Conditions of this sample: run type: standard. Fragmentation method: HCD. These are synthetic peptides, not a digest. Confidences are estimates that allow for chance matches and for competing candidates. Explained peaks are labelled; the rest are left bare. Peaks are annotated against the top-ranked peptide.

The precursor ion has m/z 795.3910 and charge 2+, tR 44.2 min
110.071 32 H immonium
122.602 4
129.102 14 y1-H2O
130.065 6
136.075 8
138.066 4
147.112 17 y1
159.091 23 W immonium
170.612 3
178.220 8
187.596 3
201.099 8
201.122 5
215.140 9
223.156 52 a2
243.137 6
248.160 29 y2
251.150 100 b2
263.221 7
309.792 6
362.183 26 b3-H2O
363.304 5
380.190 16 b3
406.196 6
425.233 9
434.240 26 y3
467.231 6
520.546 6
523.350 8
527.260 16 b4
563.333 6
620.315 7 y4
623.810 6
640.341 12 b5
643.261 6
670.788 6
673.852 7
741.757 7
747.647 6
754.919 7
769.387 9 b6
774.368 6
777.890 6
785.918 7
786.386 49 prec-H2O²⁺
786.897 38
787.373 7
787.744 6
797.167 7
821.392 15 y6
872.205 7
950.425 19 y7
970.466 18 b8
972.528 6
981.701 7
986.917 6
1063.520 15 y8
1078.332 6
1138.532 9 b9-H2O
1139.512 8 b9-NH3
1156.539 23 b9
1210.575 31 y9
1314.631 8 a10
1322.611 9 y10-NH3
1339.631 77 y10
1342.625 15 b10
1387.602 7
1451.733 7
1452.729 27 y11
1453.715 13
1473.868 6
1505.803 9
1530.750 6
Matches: {"HLEFIENSWWTK": "confident, 99%"}
Modified residues: none; Elemental formula: C76H104N18O20; Precursor error: +0.0 ppm; Backbone bonds with an ion: 10 of 11; Residues the ladder does not order: N7-S8